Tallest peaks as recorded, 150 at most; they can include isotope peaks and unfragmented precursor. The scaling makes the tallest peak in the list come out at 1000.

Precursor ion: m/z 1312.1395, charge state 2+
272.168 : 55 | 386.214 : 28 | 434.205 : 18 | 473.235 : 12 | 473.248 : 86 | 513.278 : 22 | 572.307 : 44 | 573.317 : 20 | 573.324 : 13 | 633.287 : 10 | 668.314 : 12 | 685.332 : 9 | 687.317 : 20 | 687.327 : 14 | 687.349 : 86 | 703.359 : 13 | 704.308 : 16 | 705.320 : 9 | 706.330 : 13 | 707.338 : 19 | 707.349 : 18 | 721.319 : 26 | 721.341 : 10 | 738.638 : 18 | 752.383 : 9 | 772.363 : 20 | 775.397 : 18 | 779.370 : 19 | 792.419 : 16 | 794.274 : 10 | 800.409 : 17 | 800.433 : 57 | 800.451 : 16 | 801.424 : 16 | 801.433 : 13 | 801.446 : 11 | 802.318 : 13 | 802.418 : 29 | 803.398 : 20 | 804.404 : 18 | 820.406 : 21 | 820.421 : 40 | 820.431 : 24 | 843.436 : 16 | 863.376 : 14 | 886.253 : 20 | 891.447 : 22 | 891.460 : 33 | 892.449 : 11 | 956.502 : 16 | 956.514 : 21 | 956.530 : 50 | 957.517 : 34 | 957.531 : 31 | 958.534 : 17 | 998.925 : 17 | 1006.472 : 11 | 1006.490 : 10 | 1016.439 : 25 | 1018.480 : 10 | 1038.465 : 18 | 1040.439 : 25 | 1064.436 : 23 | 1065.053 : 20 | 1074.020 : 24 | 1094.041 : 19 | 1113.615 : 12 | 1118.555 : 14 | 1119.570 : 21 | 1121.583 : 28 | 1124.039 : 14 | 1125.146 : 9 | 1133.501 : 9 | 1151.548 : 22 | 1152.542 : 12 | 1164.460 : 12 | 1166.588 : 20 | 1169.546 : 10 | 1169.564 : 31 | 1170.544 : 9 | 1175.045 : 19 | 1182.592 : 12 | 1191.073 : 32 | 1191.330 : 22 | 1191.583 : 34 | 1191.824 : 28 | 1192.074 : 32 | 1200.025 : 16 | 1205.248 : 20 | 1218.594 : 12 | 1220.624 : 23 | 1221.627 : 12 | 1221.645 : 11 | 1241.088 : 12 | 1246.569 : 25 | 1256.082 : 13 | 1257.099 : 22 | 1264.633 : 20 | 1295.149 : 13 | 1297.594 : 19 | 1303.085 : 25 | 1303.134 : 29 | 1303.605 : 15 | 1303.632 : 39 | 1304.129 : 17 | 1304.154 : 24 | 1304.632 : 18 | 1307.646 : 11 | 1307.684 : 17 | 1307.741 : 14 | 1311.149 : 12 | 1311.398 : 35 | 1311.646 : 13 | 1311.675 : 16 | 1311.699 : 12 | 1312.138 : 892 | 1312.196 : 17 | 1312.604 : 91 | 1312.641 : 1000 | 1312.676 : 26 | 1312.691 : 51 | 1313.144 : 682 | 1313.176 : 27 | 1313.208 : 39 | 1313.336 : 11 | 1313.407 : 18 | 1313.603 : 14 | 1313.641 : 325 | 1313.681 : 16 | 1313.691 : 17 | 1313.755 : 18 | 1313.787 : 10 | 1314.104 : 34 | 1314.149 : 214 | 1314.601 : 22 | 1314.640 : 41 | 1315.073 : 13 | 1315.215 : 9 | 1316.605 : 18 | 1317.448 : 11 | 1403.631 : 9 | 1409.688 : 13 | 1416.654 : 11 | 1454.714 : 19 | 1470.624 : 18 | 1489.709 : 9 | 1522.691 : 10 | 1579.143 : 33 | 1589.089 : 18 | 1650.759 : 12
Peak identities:
y(2) +PR 272.168
y(3) +N 386.214
y(4) +S 473.248
y(5) +V 572.307
y(6) +D 687.349
y(7) +L 800.433
y(9) +GV 956.514
y(10) +Y 1119.570
y(11) +T 1220.624
y(12) +S 1307.646
y(13) +F 1454.714
b(7) 721.341
b(8) +V 820.421
b(9) +A 891.460
b(10) +D 1006.490
b(11) +Y 1169.546
b(12) +F 1316.605
b(13) +S 1403.631
y(14)-H2O++ 800.409
y(23)-H2O++ 1246.569
b(6)-NH3 633.287
b(8)-H2O 802.418
b(8)-NH3 803.398
b(11)-H2O 1151.548
b(15)-NH3 1650.759
a(8) 792.419
p-H2O++ 1303.134
p-NH3++ 1303.605
p++ 1312.138
y(7) isotope 801.433
b(8)-NH3 isotope 804.404
b(11)-H2O isotope 1152.542
b(11) isotope 1170.544
y(11) isotope 1221.627
p-H2O++ isotope 1303.632
p-H2O++ 2nd isotope 1304.129
p-H2O++ 3rd isotope 1304.632
p++ isotope 1312.641
p++ 2nd isotope 1313.144
Ranked matches:
1) IYTTNGAVADYFSTYGVLDVSNPR	confident, 99%
PTMs: none
Elemental formula: C118H175N29O39
Calculated mass: 2622.2602 Da
Precursor error: +1.6 ppm
Matched intensity: 57%
Bond coverage: 15 of 23
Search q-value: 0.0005
Observed mass: 2622.264 Da
Order not fixed by the main ion series: I1-A7, G16-V17, P23-R24

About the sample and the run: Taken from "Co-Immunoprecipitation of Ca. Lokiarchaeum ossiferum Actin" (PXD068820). The sample under study is from Candidatus Lokiarchaeum ossiferum. The sample: material: formaldehyde-crosslinked cell lysate; treatment: IgG beads (control); extract: immunoprecipitation, on-bead digest. The sample was digested using trypsin. The data come from timsTOF HT.